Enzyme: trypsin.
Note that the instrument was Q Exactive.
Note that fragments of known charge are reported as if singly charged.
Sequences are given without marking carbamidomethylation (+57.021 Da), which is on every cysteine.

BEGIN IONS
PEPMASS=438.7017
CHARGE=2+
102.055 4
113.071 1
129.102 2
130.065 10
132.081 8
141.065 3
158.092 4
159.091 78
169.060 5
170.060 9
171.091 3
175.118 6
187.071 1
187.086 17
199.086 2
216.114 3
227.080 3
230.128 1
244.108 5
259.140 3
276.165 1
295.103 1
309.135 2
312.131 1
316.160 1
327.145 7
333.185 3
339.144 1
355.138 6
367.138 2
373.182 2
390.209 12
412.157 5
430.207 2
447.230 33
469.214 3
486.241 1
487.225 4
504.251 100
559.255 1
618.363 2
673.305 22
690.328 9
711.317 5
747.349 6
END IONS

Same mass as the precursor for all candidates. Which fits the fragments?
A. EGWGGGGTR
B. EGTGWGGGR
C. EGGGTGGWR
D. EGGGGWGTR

A - EGWGGGGTR. Matching b and y ions: 9 for A, 4 for B, 4 for C and 6 for D.

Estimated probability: 99%
Ions assigned:
a1 102.055
y1-NH3 158.092
immonium W 159.091
b2-H2O 169.060
y1 175.118
b2 187.071
GW-CO internal 216.114
GW internal 244.108
y2-NH3 259.140
y2 276.165
y3-NH3 316.160
y3 333.185
b3-H2O 355.138
y4-NH3 373.182
y4 390.209
b4-H2O 412.157
y5-NH3 430.207
y5 447.230
y6-H2O 486.241
y6-NH3 487.225
y6 504.251
y7-NH3 673.305
y7 690.328
y8 747.349